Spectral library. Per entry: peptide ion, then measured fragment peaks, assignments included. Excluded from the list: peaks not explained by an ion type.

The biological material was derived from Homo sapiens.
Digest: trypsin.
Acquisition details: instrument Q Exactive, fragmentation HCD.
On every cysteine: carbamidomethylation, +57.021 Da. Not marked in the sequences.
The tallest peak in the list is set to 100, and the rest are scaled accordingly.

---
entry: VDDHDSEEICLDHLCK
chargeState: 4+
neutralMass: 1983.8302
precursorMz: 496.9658
peaks:
  - [147.113, 39, "y1"]
  - [187.107, 14, "a2"]
  - [225.099, 31, "DH-28 internal"]
  - [246.127, 33, "IC-28 internal"]
  - [251.150, 16, "HL internal"]
  - [253.093, 51, "DH internal"]
  - [274.121, 18, "IC internal"]
  - [307.143, 89, "y2"]
  - [366.176, 42, "LDH internal"]
  - [368.120, 40, "DDH internal"]
  - [389.151, 17, "CLD internal"]
  - [420.227, 41, "y3"]
  - [464.706, 39, "y7-17^2"]
  - [473.217, 96, "y7^2"]
  - [483.146, 38, "DDHD internal"]
  - [526.210, 32, "CLDH internal"]
  - [529.760, 26, "y8^2"]
  - [552.577, 27, "y13^3"]
  - [557.289, 59, "y4"]
  - [585.273, 13, "y9-18^2"]
  - [629.265, 45, "y15^3"]
  - [629.595, 60, "y15^3 13C"]
  - [669.243, 21, "b6"]
  - [672.315, 90, "y5"]
  - [759.835, 20, "y12^2"]
  - [785.395, 89, "y6"]
  - [798.295, 18, "b7"]
  - [927.339, 28, "b8"]
  - [945.428, 100, "y7"]
  - [1058.501, 18, "y8"]
Chance of being right: 0.99

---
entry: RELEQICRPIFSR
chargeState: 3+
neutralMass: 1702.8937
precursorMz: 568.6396
peaks:
  - [120.081, 10, "imm F"]
  - [133.043, 22, "imm C(cam)"]
  - [157.108, 10, "y1-18"]
  - [158.092, 8, "y1-17"]
  - [175.119, 44, "y1"]
  - [245.126, 8, "y2-17"]
  - [409.218, 13, "y3"]
  - [528.280, 31, "b4"]
  - [543.281, 43, "b8^2"]
  - [562.630, 24, "p-18^3"]
  - [562.961, 84, "p-17^3"]
  - [563.296, 100, "p-17^3 13C"]
  - [588.819, 27, "y9^2"]
  - [619.355, 69, "y5"]
  - [639.305, 13, "b5-17"]
  - [639.846, 11, "b10-17^2"]
  - [648.343, 32, "b10^2"]
  - [656.333, 30, "b5"]
  - [709.881, 19, "y11^2"]
  - [710.381, 20, "y11^2 13C"]
  - [721.885, 17, "b11^2"]
  - [765.405, 18, "b12^2"]
  - [769.417, 12, "b6"]
  - [774.408, 34, "y12^2"]
  - [918.458, 20, "y7-17"]
Chance of being right: 0.99